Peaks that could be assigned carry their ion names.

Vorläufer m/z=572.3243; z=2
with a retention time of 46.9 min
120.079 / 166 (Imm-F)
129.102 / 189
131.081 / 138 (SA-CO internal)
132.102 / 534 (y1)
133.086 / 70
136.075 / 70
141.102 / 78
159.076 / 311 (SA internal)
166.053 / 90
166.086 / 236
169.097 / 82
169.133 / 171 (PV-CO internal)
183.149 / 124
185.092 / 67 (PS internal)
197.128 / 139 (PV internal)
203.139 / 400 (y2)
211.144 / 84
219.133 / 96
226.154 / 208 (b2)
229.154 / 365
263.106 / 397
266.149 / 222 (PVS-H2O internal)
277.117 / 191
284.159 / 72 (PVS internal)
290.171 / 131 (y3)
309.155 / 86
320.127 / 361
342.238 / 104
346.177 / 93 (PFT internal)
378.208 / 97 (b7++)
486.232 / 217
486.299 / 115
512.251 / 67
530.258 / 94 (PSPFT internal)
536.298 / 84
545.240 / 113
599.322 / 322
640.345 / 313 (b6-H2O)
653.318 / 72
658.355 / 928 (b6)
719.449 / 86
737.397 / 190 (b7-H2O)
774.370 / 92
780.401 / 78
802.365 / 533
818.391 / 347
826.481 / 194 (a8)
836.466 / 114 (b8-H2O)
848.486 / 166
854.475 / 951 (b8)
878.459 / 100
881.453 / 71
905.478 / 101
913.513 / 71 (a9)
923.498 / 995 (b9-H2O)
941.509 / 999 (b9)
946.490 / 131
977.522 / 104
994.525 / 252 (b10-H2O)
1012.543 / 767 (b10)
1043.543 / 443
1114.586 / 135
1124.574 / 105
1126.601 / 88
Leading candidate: KPSPFTPVSAL
ID confidence: 99%
Alternative assignments: none
Elemental formula: C54H86N12O15; Theoretical neutral mass: 1142.6336 Da; Intensity explained: 58%; Backbone bonds with an ion: 6 of 10; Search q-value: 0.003; Organism: Homo sapiens; Measured neutral mass: 1142.634 Da; Residues whose order the peaks leave open: K1-P2, S3-T6

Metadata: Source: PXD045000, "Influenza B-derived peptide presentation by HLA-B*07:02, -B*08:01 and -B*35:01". Taxon: Homo sapiens. Sample conditions: strain: C1R.B*07:02; material: B-lymphoblastoid cells; genotype: transfected with HLA-B*07:02; treatment: uninfected; extract: HLA class I peptides immunopurified with W6/32 antibody; fraction: pool 1. Protease treatment was omitted before the peptides were measured. Spectra were acquired on Q Exactive.